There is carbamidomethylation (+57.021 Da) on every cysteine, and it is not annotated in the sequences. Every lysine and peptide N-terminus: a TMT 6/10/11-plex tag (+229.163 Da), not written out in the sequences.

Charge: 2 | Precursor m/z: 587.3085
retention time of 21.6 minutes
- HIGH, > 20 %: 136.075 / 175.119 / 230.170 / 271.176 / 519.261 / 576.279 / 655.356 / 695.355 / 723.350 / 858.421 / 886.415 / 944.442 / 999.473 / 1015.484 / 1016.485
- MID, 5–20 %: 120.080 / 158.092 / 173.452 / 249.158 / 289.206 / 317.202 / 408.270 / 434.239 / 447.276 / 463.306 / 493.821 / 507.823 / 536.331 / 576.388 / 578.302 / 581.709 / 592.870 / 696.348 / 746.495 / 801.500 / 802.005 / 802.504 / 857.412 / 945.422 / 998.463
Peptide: SSDGFYIR (99%)
Chemical formula: C50[13C]4H81N12[15N]O16
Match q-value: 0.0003
Neutral mass: 1172.602 Da
Assignments:
ion	m/z
y1	175.119
y5	655.356
y7	857.412
b1	317.202
b3	519.261
b4	576.279
b5	723.350
b6	886.415
y1-NH3	158.092
y2-NH3	271.176
y3-NH3	434.239
a1	289.206
a5	695.355
a6	858.421
precursor-H2O++	578.302
imm. F	120.080
imm. Y	136.075
tag ion	230.170

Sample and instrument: Taxon: Arabidopsis thaliana. Recorded for this sample: material: seedling. Peptides were produced with trypsin as the protease. For these measurements the instrument was Q Exactive and fragmentation was done by HCD.